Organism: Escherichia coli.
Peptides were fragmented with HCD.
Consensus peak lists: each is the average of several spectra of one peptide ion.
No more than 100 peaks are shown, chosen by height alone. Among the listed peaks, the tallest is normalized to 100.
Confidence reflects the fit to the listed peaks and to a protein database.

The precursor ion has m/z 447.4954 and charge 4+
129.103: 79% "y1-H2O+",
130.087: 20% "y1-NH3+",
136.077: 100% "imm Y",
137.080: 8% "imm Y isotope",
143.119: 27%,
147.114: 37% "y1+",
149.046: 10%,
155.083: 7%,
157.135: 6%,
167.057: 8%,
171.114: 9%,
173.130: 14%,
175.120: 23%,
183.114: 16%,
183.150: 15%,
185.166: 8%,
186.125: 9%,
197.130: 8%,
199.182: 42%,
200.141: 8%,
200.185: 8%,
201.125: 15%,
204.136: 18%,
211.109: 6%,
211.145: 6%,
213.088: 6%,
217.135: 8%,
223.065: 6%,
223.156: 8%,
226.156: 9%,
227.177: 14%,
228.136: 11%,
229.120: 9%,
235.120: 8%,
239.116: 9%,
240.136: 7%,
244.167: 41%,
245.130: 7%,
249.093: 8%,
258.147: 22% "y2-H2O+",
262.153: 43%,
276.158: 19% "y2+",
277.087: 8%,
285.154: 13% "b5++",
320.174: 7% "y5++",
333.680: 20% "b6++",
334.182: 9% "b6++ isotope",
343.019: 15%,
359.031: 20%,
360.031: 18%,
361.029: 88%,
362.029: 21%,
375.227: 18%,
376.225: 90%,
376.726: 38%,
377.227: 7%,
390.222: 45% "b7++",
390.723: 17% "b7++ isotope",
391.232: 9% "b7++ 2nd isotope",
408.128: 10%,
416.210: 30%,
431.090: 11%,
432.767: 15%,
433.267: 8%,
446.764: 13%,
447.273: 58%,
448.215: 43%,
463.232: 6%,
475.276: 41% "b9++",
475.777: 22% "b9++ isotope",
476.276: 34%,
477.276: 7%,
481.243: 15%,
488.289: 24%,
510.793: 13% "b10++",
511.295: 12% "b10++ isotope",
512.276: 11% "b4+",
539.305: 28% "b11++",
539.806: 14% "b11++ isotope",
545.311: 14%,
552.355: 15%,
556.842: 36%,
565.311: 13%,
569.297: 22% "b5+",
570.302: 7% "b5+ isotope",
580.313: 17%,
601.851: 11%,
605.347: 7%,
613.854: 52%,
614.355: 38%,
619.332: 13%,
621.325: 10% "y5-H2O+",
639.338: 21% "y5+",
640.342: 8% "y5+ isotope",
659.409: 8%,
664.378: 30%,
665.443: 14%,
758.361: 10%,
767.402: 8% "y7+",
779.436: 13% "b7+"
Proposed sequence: ARFHGPIIGAGAYTVEK
Confidence in the match: secure, 99%
Alternatives: none found
PTMs: none
Molecular formula: C82H127N23O22
Theoretical neutral mass: 1785.9526 Da
Taxon: Escherichia coli
Stretches of unproven order: A1-H4, I8-G9, Y13-V15